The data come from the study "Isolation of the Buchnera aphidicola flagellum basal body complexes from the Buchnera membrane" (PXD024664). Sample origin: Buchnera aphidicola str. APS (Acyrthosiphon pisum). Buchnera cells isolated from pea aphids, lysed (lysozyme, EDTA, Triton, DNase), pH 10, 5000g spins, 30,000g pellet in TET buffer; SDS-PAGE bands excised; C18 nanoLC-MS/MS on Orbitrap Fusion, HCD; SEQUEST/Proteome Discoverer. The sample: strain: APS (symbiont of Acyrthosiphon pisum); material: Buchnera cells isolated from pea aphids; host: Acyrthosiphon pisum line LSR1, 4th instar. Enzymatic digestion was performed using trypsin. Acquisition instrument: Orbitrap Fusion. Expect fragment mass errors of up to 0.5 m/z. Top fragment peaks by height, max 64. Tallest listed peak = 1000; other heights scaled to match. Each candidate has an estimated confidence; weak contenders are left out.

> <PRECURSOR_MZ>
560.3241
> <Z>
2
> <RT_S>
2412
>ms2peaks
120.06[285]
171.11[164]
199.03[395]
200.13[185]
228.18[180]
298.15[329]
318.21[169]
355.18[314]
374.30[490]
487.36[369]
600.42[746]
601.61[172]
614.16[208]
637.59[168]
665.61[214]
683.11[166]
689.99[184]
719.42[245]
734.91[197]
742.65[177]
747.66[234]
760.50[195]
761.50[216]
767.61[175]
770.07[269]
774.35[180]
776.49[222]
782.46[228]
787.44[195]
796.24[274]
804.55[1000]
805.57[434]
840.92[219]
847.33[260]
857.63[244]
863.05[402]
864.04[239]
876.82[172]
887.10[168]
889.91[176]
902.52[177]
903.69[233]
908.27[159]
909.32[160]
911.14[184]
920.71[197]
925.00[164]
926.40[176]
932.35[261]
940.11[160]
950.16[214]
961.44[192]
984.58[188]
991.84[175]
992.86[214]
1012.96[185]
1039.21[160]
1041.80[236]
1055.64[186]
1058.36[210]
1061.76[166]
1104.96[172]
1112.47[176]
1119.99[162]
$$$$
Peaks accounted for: 374.30 [y3], 487.36 [y4], 600.42 [y5], 747.66 [y6], 804.55 [y7], 903.69 [y8], 199.03 [b2-H2O], 298.15 [b3-H2O], 355.18 [b4-H2O], 120.06 [imm(F)], 601.61 [y5 iso1], 805.57 [y7 iso1]
Leading candidate: ESVGFLINIK, confident, 99%
Monoisotopic mass: 1118.6336 Da
Bonds covered: 6 of 9
Precursor neutral mass: 1118.634 Da
Residues the ladder does not order: E1-S2, N8-K10